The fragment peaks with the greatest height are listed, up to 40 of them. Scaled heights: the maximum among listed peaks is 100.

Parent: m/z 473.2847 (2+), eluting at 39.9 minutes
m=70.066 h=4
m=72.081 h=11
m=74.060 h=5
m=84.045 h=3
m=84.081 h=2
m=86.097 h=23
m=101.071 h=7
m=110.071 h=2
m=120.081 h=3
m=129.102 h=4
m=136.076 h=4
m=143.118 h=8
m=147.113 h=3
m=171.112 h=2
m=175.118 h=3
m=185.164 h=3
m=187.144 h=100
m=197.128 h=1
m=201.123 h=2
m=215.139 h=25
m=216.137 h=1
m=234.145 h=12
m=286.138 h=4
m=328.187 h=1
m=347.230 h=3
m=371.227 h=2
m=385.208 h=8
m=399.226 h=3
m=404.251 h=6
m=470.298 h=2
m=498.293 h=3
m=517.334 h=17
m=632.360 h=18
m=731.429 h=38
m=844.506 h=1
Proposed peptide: TLVDLGISK
Chance of being right: 0.99
Mods: none
Error: +0.6 ppm
Intensity explained: 90%
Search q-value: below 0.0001
Protein match: Alpha-ketoglutarate decarboxylase (kgd, A0A9R0P5B5)
Identified fragments: 72.081 -> immonium V; 74.060 -> a1+; 84.081 -> immonium K-NH3; 86.097 -> immonium L/I; 129.102 -> y1-H2O+; 143.118 -> int LG-CO; 147.113 -> y1+; 171.112 -> int LG; 187.144 -> a2+; 197.128 -> b2-H2O+; 201.123 -> int IS; 215.139 -> b2+; 216.137 -> y2-H2O+; 234.145 -> y2+; 286.138 -> int DLG; 328.187 -> int LVD; 347.230 -> y3+; 371.227 -> int LGIS; 385.208 -> int VDLG; 399.226 -> int DLGI; 404.251 -> y4+; 517.334 -> y5+; 632.360 -> y6+; 731.429 -> y7+; 844.506 -> y8+

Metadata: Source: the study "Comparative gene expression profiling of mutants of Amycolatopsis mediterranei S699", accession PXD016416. Species sampled: Amycolatopsis mediterranei S699. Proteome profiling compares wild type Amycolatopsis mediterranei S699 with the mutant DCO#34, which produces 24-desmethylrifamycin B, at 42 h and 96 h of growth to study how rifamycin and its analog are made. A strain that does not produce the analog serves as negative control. Digestion protease: trypsin. Which instrument? Q Exactive.